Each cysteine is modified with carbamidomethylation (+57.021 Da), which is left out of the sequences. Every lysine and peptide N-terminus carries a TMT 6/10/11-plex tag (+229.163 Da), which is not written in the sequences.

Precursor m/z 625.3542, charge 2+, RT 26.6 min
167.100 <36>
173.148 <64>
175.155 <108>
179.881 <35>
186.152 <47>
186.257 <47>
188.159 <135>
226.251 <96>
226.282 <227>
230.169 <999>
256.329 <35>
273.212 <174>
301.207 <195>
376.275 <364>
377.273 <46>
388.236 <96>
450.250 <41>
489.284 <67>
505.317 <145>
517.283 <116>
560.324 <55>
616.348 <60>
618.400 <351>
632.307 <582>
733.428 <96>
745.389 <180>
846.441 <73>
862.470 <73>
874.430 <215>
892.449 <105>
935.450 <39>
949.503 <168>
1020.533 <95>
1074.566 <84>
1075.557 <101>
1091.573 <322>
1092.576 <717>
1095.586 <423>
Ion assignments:
230.169 cleaved tag
273.212 a1
301.207 b1
376.275 y1
388.236 b2
489.284 a3
505.317 y2
517.283 b3
616.348 precursor-H2O++
618.400 y3
632.307 b4
733.428 y4
745.389 b5
846.441 a6
862.470 y5
874.430 b6
949.503 y6
Candidates, best first: {"ASEDLEK": "80%", "ASEDIEK": "15%"}
Observed mass: 1248.694 Da

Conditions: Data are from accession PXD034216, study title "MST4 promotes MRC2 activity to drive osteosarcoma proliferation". Sampled organism(s): Homo sapiens. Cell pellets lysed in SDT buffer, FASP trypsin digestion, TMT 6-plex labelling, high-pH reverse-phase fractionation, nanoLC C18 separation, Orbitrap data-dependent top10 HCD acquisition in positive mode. Recorded for this sample: strain: SaOS-2; material: osteosarcoma cells; tmt mix: MST4 overexpression and empty vector control, three replicates each. Enzyme used for proteolysis: trypsin. The fragmentation method was HCD, and the measurements were made on Orbitrap Fusion.